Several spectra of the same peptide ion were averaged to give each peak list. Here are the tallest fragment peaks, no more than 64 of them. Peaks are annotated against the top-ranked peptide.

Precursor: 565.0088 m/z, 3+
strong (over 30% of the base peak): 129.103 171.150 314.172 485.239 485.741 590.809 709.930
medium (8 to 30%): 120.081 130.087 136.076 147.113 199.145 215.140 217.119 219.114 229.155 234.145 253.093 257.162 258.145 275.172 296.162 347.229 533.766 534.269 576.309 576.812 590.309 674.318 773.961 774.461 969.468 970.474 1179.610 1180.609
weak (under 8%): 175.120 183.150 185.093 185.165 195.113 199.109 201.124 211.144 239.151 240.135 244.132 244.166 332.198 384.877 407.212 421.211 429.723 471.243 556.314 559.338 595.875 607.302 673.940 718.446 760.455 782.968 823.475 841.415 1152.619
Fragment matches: 147.113: y1 +K | 275.172: y2 +Q | 199.145: b2 +VV | 347.229: b6++ | 595.875: b10++ | 709.930: b12++ +LD | 773.961: b13++ +Q | 129.103: y1-H2O | 130.087: y1-NH3 | 257.162: y2-H2O | 258.145: y2-NH3 | 171.150: a2 | 559.338: precursor-NH3+++ | 471.243: int IELD | 774.461: b13++ isotope
Hits:
  VVQRLPVRIELDQK | fairly high, 90%
Elemental formula: C75H133N23O21; Theoretical neutral mass: 1692.0046 Da; Backbone bonds with an ion: 5 of 13; Protein's organism: Escherichia coli; Residues whose order the peaks leave open: Q3-P6, V7-E10, L11-D12

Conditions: The origin of the sample is Escherichia coli. Ion dissociation was performed by HCD.